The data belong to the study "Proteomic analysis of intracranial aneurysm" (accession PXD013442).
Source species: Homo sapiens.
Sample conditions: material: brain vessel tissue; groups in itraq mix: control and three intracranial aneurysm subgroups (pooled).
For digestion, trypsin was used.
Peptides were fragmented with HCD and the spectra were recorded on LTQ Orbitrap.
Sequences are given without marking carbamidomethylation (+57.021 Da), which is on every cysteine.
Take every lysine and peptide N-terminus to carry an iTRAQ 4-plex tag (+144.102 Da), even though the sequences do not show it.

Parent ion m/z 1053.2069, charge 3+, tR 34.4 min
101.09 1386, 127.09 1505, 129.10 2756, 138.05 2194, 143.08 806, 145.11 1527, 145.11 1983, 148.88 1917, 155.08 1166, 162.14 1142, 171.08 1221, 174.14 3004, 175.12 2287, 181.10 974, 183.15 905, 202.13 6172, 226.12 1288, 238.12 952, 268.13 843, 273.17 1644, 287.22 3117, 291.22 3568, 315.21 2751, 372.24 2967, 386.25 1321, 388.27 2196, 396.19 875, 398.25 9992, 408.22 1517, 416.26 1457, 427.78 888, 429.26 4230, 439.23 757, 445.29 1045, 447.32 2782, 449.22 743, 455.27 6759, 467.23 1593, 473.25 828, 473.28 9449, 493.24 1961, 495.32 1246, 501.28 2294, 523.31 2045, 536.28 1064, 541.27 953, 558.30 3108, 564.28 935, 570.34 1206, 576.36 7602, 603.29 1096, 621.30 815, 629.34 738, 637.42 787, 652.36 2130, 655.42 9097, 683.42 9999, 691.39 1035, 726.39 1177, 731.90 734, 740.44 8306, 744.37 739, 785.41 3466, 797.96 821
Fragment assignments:
GP-CO internal	127.09
P[Oxidation]G-CO internal	143.08
whole tag	145.11
GP internal	155.08
P[Oxidation]G internal	171.08
a1	174.14
y1	175.12
b1	202.13
GPA internal	226.12
GPP[Oxidation] internal	268.13
a2	287.22
b2	315.21
a3	388.27
P[Oxidation]GPAG internal	396.19
b3-H2O	398.25
b3	416.26
a4	445.29
b4-H2O	455.27
P[Oxidation]GPAGA internal	467.23
b4	473.28
PP[Oxidation]GPAG internal	493.24
y5	501.28
y6-NH3	541.27
y6	558.30
b5	570.34
y7	629.34
a6	655.42
b6	683.42
y8	726.39
b7	740.44
P[Oxidation]GDKGE internal	744.37
y16²⁺	785.41
Proposed peptides:
#1 GLTGPIGPP[Oxidation]GPAGAP[Oxidation]GDKGESGPSGPAGPTGAR (35%)
#2 something else (65%)
Measured neutral mass: 3156.599 Da